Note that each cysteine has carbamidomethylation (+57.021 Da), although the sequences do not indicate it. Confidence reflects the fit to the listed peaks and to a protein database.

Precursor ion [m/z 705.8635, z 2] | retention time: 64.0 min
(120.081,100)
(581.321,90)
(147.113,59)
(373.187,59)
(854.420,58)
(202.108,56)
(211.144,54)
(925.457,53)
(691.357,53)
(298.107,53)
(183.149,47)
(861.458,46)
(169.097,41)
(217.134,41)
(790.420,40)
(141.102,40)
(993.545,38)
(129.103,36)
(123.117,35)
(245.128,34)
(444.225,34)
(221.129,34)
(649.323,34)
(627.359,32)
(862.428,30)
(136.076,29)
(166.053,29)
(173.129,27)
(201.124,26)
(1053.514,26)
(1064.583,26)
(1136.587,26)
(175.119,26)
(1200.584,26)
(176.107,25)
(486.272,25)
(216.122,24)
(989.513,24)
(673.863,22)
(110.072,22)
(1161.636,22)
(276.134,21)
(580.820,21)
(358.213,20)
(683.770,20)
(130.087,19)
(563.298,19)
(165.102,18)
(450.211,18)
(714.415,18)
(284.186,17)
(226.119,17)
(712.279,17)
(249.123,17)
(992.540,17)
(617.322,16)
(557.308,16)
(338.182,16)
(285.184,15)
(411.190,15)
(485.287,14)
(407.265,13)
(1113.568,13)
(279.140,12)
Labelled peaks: Imm-F at 120.08, Imm-Y at 136.08, y1 at 175.12, a2 at 183.15, b2 at 211.14, b3 at 358.21, internal PFQ at 373.19, internal PFQA at 444.23, y4 at 450.21, b4 at 486.27, b5 at 557.31, y5 at 563.30, y12-CH4SO 2+ at 617.32, y7-CH4SO at 627.36, y12 2+ at 649.32, p-CH4SO 2+ at 673.86, y7 at 691.36, y8-CH4SO at 790.42, y8 at 854.42, y9-CH4SO at 861.46, y9 at 925.46, y10-CH4SO at 989.51, y10 at 1053.51, y11-CH4SO at 1136.59, y11 at 1200.58
Proposed peptide: LPFQAYGALGM[Oxidation]AR
Assignment confidence: 0.99
Error: -0.1 ppm
Explained intensity: 45%
Bonds covered: 9 of 12
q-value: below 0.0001
Protein: peptidylprolyl isomerase (CYN, D8LET7)
Precursor neutral mass: 1409.712 Da
Order not fixed by the main ion series: G7-A8, G10-A12

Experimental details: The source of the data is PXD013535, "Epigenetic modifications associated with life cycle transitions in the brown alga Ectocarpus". In terms of species, the sample is from Ectocarpus siliculosus. Sample details: strain: Ec32; material: histones from isolated nuclei; extract: acid-extracted histones, SDS-PAGE gel band, protease digest. The sample was digested using trypsin. The measurements used Q Exactive HF-X as the mass spectrometer and HCD for fragmentation.